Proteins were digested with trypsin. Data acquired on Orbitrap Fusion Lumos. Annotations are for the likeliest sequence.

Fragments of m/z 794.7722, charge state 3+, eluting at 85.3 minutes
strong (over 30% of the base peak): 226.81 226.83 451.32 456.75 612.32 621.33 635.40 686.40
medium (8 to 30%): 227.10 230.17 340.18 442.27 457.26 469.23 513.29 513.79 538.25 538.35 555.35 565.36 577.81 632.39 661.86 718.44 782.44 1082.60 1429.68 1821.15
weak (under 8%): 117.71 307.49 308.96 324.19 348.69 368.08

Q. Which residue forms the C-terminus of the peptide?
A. Lysine, written K.

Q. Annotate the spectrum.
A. 451.32 y1 +K[TMTpro] | 538.35 y2 +S | 635.40 y3 +P | 782.44 y4 +M[Oxidation] | 442.27 b1 +[TMTpro]-H | 555.35 b2 +L | 686.40 b3 +M | 456.75 b5^2 +PE | 513.29 b6^2 +L | 577.81 b7^2 +E | 621.33 b8^2 +S | 718.44 y4-CH4SO | 612.32 b8-H2O^2 | 661.86 b9-H2O^2 | 227.10 internal PE | 340.18 internal PEL | 469.23 internal PELE

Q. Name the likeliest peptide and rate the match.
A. [TMTpro]-HLMPELESVFLM[Oxidation]PSK[TMTpro] [confident]